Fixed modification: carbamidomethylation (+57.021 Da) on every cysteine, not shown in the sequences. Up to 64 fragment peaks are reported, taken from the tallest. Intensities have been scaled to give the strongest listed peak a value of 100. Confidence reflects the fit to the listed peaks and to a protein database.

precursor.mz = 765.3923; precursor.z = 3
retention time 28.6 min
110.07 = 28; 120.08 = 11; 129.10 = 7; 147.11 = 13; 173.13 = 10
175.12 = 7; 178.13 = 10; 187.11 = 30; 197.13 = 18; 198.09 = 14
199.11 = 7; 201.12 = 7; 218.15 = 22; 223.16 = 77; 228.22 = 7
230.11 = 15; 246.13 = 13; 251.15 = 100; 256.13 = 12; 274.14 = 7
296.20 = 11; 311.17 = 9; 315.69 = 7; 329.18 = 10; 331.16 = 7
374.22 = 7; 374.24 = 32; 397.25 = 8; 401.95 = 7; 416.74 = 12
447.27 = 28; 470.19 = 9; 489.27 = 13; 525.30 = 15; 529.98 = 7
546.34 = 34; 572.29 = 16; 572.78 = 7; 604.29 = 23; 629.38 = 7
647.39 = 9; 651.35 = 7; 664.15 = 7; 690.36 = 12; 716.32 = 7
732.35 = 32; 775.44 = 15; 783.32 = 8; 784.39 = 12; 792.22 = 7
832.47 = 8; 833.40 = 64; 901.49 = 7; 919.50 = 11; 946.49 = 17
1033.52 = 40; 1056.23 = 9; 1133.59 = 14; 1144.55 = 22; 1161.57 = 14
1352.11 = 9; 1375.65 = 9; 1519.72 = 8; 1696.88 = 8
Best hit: HIPVVTQGSN(deam)VQSLTQDDGVAK
Posterior probability: 0.95
PTMs: deamidation on N10; Error: +0.0 ppm; Matched intensity: 75%; Bonds covered: 17 of 21; Order taken from the database: H1-I2, P3-V4, N10-V11, G19-V20
Identified fragments:
110.07 = 28 <H immonium>; 120.08 = 11 <n/a>; 129.10 = 7 <y1-H2O>; 147.11 = 13 <y1>; 173.13 = 10 <n/a>
175.12 = 7 <n/a>; 178.13 = 10 <n/a>; 187.11 = 30 <n/a>; 197.13 = 18 <int PV>; 198.09 = 14 <n/a>
199.11 = 7 <n/a>; 201.12 = 7 <y2-NH3>; 218.15 = 22 <y2>; 223.16 = 77 <a2>; 228.22 = 7 <n/a>
230.11 = 15 <int TQ>; 246.13 = 13 <n/a>; 251.15 = 100 <b2>; 256.13 = 12 <n/a>; 274.14 = 7 <n/a>
296.20 = 11 <int PVV>; 311.17 = 9 <int VTQ-H2O>; 315.69 = 7 <n/a>; 329.18 = 10 <int VTQ>; 331.16 = 7 <n/a>
374.22 = 7 <n/a>; 374.24 = 32 <y4>; 397.25 = 8 <int PVVT>; 401.95 = 7 <n/a>; 416.74 = 12 <b8++>
447.27 = 28 <b4>; 470.19 = 9 <n/a>; 489.27 = 13 <y5>; 525.30 = 15 <int PVVTQ>; 529.98 = 7 <n/a>
546.34 = 34 <b5>; 572.29 = 16 <y11-H2O++>; 572.78 = 7 <y11-NH3++>; 604.29 = 23 <y6>; 629.38 = 7 <b6-H2O>
647.39 = 9 <b6>; 651.35 = 7 <n/a>; 664.15 = 7 <n/a>; 690.36 = 12 <n/a>; 716.32 = 7 <n/a>
732.35 = 32 <y7>; 775.44 = 15 <b7>; 783.32 = 8 <n/a>; 784.39 = 12 <n/a>; 792.22 = 7 <n/a>
832.47 = 8 <b8>; 833.40 = 64 <y8>; 901.49 = 7 <b9-H2O>; 919.50 = 11 <b9>; 946.49 = 17 <y9>
1033.52 = 40 <y10>; 1056.23 = 9 <n/a>; 1133.59 = 14 <b11>; 1144.55 = 22 <y11-NH3>; 1161.57 = 14 <y11>
1352.11 = 9 <n/a>; 1375.65 = 9 <y13>; 1519.72 = 8 <y15>; 1696.88 = 8 <n/a>

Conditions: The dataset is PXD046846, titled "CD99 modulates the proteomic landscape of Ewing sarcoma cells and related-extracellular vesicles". Source species: Homo sapiens. Vesicles precipitated from 24 h conditioned medium (vesicle-depleted serum) with ExoQuick-TC, desalted, RIPA lysis, acetone precipitation, reduction/alkylation, trypsin digestion; C18 UHPLC, Q Exactive Plus, positive mode, data-dependent top 10 HCD, label-free MaxQuant quantification. Recorded for this sample: strain: TC-71; material: extracellular vesicles from cell culture medium; health: Ewing sarcoma; medium: IMDM with 10% vesicle-depleted fetal bovine serum; time: 24 h conditioning; extract: RIPA lysate, tryptic digest. Peptides were produced with trypsin as the protease.